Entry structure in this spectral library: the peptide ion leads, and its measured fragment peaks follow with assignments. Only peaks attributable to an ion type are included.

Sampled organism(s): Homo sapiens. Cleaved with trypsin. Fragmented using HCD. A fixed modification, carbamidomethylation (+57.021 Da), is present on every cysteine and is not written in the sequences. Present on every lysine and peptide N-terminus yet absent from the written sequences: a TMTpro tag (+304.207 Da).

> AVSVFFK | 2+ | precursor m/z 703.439
120.081(29) [immonium F]
305.215(32) [tag ion]
348.258(28) [a1]
376.252(100) [b1]
447.326(13) [a2]
451.321(56) [y1]
475.321(58) [b2]
544.341(13) [b3-H2O]
562.353(76) [b3]
598.389(52) [y2]
633.426(21) [a4]
643.411(26) [b4-H2O]
661.421(69) [b4]
745.457(74) [y3]
808.489(66) [b5]
844.525(20) [y4]
931.557(38) [y5]
955.557(22) [b6]
1030.626(19) [y6]
Confidence: 99%

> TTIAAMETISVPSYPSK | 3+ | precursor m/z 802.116
136.075(19) [immonium Y]
157.097(4) [PS-CO internal]
167.081(12) [PS-H2O internal]
185.092(13) [PS internal]
261.090(12) [ME internal]
284.160(16) [SVP internal]
305.215(6) [tag ion]
318.207(9) [y3 2+]
330.145(7) [PSY-H2O internal]
348.155(4) [PSY internal]
406.266(4) [b1]
451.321(18) [y1]
507.311(8) [b2]
538.353(12) [y2]
620.395(25) [b3]
635.405(87) [y3]
691.432(47) [b4]
762.469(100) [b5]
798.469(13) [y4]
885.501(6) [y5]
893.509(27) [b6]
982.553(47) [y6]
1022.551(21) [b7]
1105.589(12) [b8-H2O]
1123.598(8) [b8]
1305.703(7) [b10-H2O]
1306.707(8) [b10-H2O isotope]
Confidence: 99%